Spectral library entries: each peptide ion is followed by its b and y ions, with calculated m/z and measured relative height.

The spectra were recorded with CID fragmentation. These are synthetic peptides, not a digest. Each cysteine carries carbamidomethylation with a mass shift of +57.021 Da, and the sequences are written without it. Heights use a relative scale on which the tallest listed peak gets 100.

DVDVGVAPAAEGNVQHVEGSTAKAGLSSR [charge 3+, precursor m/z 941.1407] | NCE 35
(1304.160 3.0) = y27^2
(1246.646 2.0) = y26^2
(1197.112 40.0) = y25^2
(1168.601 9.0) = y24^2
(1119.067 62.0) = y23^2
(1083.549 100.0) = y22^2
(1035.022 2.0) = y21^2
(1034.559 2.0) = y11
(999.504 5.0) = y20^2
(963.985 3.0) = y19^2
(922.942 2.0) = b19^2
(899.464 5.0) = y18^2
(870.953 1.0) = y17^2
(656.325 11.0) = b7
(585.288 7.0) = b6
(486.219 3.0) = b5
(429.198 1.0) = b4
(330.130 3.0) = b3

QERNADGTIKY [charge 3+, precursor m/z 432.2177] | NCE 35
(985.470 5.0) = b9
(696.356 15.0) = y6
(599.290 5.0) = b5
(583.794 10.0) = y10^2
(581.329 55.0) = y5
(557.286 60.0) = b10^2
(524.308 15.0) = y4
(519.272 20.0) = y9^2
(493.239 10.0) = b9^2
(423.260 100.0) = y3
(357.662 25.0) = b6^2
(348.682 55.0) = y6^2
(310.176 20.0) = y2
(300.148 15.0) = b5^2
(182.081 80.0) = y1

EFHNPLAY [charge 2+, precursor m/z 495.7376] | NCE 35
(809.394 100.0) = b7
(738.357 59.0) = b6
(714.357 1.0) = y6
(625.273 1.0) = b5
(577.298 1.0) = y5
(528.220 5.0) = b4
(463.255 7.0) = y4
(414.177 8.0) = b3
(405.201 25.0) = b7^2
(369.682 2.0) = b6^2
(253.118 47.0) = y2
(182.081 72.0) = y1

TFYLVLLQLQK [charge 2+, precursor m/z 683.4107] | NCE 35
(1219.708 41.0) = b10
(1117.698 28.0) = y9
(1091.650 37.0) = b9
(978.566 34.0) = b8
(954.635 22.0) = y8
(850.507 88.0) = b7
(841.551 48.0) = y7
(742.482 68.0) = y6
(737.423 54.0) = b6
(632.887 2.0) = y10^2
(629.398 58.0) = y5
(624.339 45.0) = b5
(559.353 14.0) = y9^2
(525.271 24.0) = b4
(516.314 100.0) = y4
(412.187 20.0) = b3
(388.255 34.0) = y3
(275.171 8.0) = y2
(249.123 11.0) = b2